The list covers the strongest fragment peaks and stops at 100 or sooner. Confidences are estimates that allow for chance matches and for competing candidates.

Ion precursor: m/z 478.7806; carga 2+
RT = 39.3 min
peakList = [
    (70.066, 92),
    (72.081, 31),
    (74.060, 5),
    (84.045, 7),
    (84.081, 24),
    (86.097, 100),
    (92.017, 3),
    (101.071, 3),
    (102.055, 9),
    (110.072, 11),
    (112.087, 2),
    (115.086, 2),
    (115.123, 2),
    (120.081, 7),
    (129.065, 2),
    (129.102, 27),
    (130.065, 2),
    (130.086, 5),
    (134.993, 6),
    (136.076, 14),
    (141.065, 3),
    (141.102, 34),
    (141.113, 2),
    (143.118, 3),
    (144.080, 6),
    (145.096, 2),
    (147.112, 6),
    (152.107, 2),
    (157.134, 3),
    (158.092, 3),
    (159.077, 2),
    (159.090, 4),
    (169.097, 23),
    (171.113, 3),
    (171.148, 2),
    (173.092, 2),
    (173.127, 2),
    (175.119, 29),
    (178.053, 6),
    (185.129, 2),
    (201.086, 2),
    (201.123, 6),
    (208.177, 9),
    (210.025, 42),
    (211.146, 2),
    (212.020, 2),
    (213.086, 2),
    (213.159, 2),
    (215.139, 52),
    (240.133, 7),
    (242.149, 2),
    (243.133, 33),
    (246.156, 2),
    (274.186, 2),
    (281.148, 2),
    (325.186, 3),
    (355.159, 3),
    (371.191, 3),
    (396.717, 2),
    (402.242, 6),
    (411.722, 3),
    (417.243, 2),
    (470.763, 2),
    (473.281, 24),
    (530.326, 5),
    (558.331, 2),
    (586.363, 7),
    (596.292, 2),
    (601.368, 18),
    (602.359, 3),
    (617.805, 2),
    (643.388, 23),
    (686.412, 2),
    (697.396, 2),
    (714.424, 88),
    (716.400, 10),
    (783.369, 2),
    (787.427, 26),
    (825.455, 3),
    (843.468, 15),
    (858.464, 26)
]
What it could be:
1) LEAGLAQVR, high, 99%
PTMs: none
Calculated mass: 955.5451 Da
Intensity explained: 49%
Protein: Diguanylate cyclase/phosphodiesterase (RAM_14610, A0A9R0NVP8)
Location: 104-112
Species: Amycolatopsis mediterranei
Observed mass: 955.547 Da
Marked peaks:
72.081,imm(V)
84.045,imm(E-H2O)
86.097,imm(L/I)
101.071,imm(Q)
102.055,imm(E)
112.087,imm(R-NH3)
129.065,int AG
143.118,int GL-CO
157.134,int LA-CO
158.092,y1-NH3
171.113,int GL
173.092,int EA-CO
175.119,y1
185.129,int LA
201.086,int EA
215.139,a2
242.149,int AGL
243.133,b2
274.186,y2
371.191,b4
402.242,y3
473.281,y4
586.363,y5
643.388,y6
697.396,y7-NH3
714.424,y7
825.455,y8-H2O
843.468,y8

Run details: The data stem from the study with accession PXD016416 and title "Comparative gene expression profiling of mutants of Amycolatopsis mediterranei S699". Sampled organism(s): Amycolatopsis mediterranei S699. Conditions of this sample: material: cells. Cleavage enzyme: trypsin. Spectrometer: Q Exactive.